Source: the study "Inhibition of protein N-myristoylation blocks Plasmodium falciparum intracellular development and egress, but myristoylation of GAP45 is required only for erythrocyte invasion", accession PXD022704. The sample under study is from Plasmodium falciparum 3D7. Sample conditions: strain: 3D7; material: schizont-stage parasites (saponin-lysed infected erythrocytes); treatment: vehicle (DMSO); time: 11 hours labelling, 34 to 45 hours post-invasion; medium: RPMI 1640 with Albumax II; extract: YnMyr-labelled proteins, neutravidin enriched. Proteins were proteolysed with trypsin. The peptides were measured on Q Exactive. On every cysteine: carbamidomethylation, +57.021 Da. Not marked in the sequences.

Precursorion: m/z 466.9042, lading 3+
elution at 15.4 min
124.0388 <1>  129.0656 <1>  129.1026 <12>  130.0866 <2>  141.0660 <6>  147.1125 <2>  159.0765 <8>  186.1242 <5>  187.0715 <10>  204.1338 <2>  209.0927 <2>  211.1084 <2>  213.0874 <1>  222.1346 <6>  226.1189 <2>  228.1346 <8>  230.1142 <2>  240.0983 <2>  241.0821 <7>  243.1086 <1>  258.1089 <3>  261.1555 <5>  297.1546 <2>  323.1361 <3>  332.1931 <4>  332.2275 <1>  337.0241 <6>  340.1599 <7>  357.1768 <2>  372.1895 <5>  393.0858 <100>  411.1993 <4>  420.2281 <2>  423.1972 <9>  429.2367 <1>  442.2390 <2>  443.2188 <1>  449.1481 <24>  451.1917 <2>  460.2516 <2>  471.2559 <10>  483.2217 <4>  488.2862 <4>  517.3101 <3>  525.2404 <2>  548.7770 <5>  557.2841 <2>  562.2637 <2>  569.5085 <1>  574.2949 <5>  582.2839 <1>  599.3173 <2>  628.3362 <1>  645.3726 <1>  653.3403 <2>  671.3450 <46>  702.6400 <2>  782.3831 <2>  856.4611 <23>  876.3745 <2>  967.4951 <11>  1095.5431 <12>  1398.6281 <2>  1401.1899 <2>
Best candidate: GKGEVQEPNQANK
Certainty: 0.99
Mods: none | Formula: C57H95N19O22 | Calculated monoisotopic mass: 1397.6899 Da | Mass error: +0.6 ppm | Matched intensity: 30% | Precursor neutral mass: 1397.691 Da
Annotated peaks:
ion	m/z
y6+	671.3450
y1-H2O+	129.1026
b5+	471.2559
PNQ internal	340.1599
y5+	574.2949
b4+	372.1895
y2+	261.1555
b2+	186.1242
y3+	332.1931
PNQA internal	411.1993
y1+	147.1125
b3-NH3+	226.1189
y4+	460.2516
y4-H2O+	442.2390
EVQ internal	357.1768
y7-H2O+	782.3831
b6+	599.3173
y1-NH3+	130.0866
PNQAN internal	525.2404
b6-NH3+	582.2839